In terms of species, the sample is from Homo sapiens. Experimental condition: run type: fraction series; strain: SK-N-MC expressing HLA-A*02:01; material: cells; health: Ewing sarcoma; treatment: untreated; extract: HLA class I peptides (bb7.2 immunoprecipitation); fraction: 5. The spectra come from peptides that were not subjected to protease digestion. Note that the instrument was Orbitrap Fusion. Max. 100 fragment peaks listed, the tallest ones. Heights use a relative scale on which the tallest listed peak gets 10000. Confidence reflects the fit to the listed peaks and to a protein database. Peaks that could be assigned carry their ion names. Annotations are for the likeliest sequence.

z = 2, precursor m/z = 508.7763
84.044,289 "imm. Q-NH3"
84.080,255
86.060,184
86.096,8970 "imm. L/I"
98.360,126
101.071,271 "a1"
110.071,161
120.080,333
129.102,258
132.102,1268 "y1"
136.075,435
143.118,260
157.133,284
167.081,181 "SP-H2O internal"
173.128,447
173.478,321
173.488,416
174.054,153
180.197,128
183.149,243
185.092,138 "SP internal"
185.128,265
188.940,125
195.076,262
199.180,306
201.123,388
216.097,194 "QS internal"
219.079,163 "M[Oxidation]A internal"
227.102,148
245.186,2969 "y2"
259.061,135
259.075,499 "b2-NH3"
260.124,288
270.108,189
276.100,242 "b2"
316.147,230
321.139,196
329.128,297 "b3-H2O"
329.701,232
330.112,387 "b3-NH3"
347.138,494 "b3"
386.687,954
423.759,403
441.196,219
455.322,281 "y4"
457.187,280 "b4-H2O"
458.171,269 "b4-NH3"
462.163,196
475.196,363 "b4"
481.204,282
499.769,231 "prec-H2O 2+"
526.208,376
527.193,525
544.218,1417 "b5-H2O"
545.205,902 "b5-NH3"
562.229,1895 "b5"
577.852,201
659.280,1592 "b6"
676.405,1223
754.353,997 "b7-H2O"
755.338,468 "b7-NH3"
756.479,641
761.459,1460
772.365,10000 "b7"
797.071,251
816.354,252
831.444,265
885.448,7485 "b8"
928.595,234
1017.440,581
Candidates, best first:
1. QM[Oxidation]AQSPILL	secure, 99%
Molecular formula: C44H77N11O14S | Calculated mass: 1015.5372 Da | Matched intensity: 74% | Bonds covered: 7 of 8 | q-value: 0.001 | Protein match: 2-hydroxyacyl-CoA lyase 2 (ILVBL, A1L0T0) | Position in protein: 137-145 | Taxon: Homo sapiens | Measured neutral mass: 1015.538 Da | Order not fixed by the main ion series: Q1-M2